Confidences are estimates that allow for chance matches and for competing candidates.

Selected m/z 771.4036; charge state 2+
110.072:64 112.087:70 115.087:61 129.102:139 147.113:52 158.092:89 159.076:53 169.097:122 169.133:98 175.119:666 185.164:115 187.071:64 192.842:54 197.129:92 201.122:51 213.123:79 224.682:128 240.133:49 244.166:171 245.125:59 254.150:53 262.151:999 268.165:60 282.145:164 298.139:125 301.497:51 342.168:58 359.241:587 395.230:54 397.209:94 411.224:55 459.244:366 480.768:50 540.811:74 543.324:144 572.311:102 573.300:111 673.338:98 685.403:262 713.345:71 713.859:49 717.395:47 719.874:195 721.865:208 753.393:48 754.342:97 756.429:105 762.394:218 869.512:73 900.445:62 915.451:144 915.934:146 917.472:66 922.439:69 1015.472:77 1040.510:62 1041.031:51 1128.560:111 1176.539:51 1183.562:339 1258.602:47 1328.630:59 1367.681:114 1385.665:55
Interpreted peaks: 112.087 [imm. R-NH3], 158.092 [y1-NH3], 159.076 [int DA-CO], 169.097 [int PA], 169.133 [a2], 175.119 [y1], 187.071 [int DA], 197.129 [b2], 268.165 [b3], 298.139 [int PAE], 359.241 [y3], 397.209 [b4], 411.224 [int PAEL], 459.244 [y8++], 573.300 [y10++], 673.338 [y12++], 717.395 [y6], 721.865 [y13++], 762.394 [prec-H2O++], 917.472 [y8], 1015.472 [y9-NH3], 1128.560 [y10-NH3], 1183.562 [b11], 1367.681 [b13]
Possible identities:
1. VPAELDAERSDALR	99%
PTMs: none
Bonds covered: 8 of 13
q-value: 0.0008
Protein match: Sugar-binding domain-containing protein (OGH68_05990, A0ABY6IHC4)
Organism: Streptomyces peucetius
Order not fixed by the main ion series: L5-D6, A7-E8, R9-D11, A12-L13

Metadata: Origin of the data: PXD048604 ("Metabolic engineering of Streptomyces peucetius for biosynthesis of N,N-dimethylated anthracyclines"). Sample origin: Streptomyces peucetius subsp. caesius. Proteolysis was carried out with trypsin. Tandem mass spectra were obtained on Q Exactive HF by means of HCD fragmentation.